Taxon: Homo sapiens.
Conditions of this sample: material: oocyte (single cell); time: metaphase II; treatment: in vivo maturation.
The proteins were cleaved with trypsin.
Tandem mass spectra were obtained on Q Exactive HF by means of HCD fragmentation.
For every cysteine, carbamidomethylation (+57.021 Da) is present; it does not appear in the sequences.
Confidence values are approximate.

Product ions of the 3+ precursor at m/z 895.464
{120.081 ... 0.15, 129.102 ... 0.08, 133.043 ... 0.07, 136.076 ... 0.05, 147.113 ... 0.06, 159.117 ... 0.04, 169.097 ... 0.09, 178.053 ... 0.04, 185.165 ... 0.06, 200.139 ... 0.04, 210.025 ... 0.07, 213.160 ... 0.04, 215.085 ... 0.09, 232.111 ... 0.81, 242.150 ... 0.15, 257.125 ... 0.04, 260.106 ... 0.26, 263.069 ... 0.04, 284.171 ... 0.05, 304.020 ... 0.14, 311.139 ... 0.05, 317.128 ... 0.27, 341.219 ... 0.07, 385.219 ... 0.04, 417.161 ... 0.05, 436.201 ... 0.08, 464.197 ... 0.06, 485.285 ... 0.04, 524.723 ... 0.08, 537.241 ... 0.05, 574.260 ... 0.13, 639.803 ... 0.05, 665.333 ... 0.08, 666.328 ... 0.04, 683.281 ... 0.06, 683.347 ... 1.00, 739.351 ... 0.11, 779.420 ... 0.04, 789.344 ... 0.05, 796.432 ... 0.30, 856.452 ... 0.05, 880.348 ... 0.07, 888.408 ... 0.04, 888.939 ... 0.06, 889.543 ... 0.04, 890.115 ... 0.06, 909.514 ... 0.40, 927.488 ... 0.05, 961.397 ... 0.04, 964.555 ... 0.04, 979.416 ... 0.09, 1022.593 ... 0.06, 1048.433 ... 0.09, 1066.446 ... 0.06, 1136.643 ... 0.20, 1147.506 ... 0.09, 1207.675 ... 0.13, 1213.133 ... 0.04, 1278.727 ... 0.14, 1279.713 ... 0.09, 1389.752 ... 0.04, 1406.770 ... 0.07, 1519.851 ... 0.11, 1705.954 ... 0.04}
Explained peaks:
| m/z | ion |
|---|---|
| 120.081 | imm(F) |
| 129.102 | y1-H2O |
| 133.043 | a1 |
| 147.113 | y1 |
| 185.165 | internal VL-CO |
| 213.160 | internal VL |
| 232.111 | a2 |
| 242.150 | internal LQ |
| 257.125 | internal AAN |
| 260.106 | b2 |
| 284.171 | y2 |
| 317.128 | b3 |
| 341.219 | internal VLQ |
| 385.219 | y3 |
| 417.161 | internal TEAD |
| 436.201 | a4 |
| 464.197 | b4 |
| 537.241 | internal PSNTH |
| 665.333 | y6-H2O |
| 666.328 | y6-NH3 |
| 683.347 | y6 |
| 796.432 | y7 |
| 880.348 | b8 |
| 909.514 | y8 |
| 961.397 | b9-H2O |
| 979.416 | b9 |
| 1022.593 | y9 |
| 1048.433 | b10-H2O |
| 1066.446 | b10 |
| 1136.643 | y10 |
| 1147.506 | b11-H2O |
| 1207.675 | y11 |
| 1213.133 | y23²⁺ |
| 1278.727 | y12 |
| 1389.752 | y13-NH3 |
| 1406.770 | y13 |
| 1519.851 | y14 |
| 1705.954 | y16 |
Possible sequences:
1. CVGFTEADVSVLQAANILLPSNTHK [99%]
Formula: C117H190N32O38S
Share of listed intensity explained: 77%
Bonds covered: 18 of 24
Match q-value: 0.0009
Source protein: NACHT, LRR and PYD domains-containing protein 11 (NLRP11, P59045)
Observed mass: 2683.370 Da
Residues the ladder does not order: C1-V2, T5-D8, P20-N22